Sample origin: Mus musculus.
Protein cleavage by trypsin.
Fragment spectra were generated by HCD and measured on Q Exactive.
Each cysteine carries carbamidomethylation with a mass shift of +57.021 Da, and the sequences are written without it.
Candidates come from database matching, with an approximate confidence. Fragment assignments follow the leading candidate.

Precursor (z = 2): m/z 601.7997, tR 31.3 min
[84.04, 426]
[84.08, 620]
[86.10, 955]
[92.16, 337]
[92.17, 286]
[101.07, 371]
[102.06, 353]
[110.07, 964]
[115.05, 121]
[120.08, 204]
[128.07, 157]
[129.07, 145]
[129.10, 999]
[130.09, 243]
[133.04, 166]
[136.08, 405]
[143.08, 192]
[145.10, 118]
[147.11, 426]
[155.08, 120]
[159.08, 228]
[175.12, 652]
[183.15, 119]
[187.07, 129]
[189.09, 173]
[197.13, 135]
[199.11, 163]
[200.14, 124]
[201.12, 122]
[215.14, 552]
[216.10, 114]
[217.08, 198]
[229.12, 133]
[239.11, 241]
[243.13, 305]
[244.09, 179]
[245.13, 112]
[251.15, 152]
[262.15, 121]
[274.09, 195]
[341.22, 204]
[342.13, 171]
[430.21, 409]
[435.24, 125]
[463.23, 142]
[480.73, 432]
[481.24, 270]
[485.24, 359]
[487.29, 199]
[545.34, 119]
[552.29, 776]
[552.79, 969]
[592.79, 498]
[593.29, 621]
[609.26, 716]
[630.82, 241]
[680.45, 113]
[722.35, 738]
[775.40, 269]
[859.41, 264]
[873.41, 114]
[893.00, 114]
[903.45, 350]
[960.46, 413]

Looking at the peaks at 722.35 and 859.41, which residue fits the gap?
The peaks are 137.06 apart, matching histidine (H) with residue mass 137.06.

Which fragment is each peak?
175.12 y1
262.15 y2
609.26 y5
722.35 y6
859.41 y7
430.21 y7 2+
960.46 y8
480.73 y8 2+
243.13 b2
481.24 b4
245.13 y2-NH3
463.23 b4-H2O
102.06 a1
215.14 a2
592.79 p-H2O 2+
189.09 int SE-CO
201.12 int LS
217.08 int SE
239.11 int TH
251.15 int HL
84.04 immonium E-H2O
86.10 immonium L/I
110.07 immonium H
593.29 p-H2O 2+ M+1

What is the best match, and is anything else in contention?
ELTHLSEMSR
Assignment confidence: 99%
Other possibilities: none close

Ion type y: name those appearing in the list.
y1, y2, y5, y6, y7 and y8.

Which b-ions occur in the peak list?
b2 and b4.

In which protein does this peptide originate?
3',5'-cyclic-AMP phosphodiesterase 4D (Pde4d, Q01063), residues 254 to 263; number of other genes with the same peptide: 2.

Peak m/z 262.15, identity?
The signal at m/z 262.15 corresponds to y2, namely the last 2 residues (SR), charge 1+.